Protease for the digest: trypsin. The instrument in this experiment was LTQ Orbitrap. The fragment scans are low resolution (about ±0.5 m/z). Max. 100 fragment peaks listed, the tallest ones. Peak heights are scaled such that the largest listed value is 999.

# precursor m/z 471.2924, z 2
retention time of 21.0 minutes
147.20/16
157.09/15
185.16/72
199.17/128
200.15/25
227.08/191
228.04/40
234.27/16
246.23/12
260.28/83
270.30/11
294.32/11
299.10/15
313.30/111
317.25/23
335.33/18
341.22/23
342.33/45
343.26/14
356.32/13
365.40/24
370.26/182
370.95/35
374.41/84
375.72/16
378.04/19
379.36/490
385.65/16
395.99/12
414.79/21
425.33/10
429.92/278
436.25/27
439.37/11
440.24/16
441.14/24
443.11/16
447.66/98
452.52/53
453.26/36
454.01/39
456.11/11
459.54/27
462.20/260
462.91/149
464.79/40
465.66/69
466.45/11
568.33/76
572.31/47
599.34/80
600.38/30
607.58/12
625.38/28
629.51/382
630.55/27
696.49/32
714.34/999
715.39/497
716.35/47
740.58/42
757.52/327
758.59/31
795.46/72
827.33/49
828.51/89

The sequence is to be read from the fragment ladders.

For precursor m/z 471.2924 and charge 2+: neutral mass 940.570 Da.

y series | from C-terminus | start H2O + H+ (19.018):
y(n) 317.25: +298.23 = a gap (residues unknown)
y(n) 374.41: +57.16 = G
y(n) 572.31: +197.90 = a gap that fits P + T, or V + V (order open)
y(n) 629.51: +57.20 = G
y(n) 757.52: +128.01 = K/Q
y(n) 828.51: +70.99 = A
The last y ion falls 113.07 short of MH+, which corresponds to L/I

b ions read from the N-terminal end; the starting point is a proton (1.007):
b2 185.16: +184.15 = a gap that fits A + L/I, or P + S (order open)
b3 313.30: +128.14 = K/Q
b4 370.26: +56.96 = G
b6 568.33: +198.07 = a gap that fits P + T, or V + V (order open)
b7 625.38: +57.05 = G
b8 696.49: +71.11 = A
b9 795.46: +98.97 = V
Final b -> MH+ less water: 128.11 = K/Q

Sequence with mass gaps: LA(K/Q)G<gap 198.07>GAV(K/Q). Any L could be I.

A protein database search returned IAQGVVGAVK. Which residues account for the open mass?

The gap of 198.07 is VV, calculated 198.137.
Peptide mass: 940.571 Da (calculated).

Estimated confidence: confident, 99%
Explained peaks:
379.36	y_8^2
629.51	y_7
757.52	y_8
462.20	prec-18^2
370.26	b_4
313.30	b_3
828.51	y_9
374.41	y_4
568.33	b_6
795.46	b_9
185.16	b_2
572.31	y_6
342.33	a_4
740.58	y_8-17
696.49	b_8
758.59	y_8+i
625.38	b_7
630.55	y_7+i
317.25	y_3
414.79	y_9^2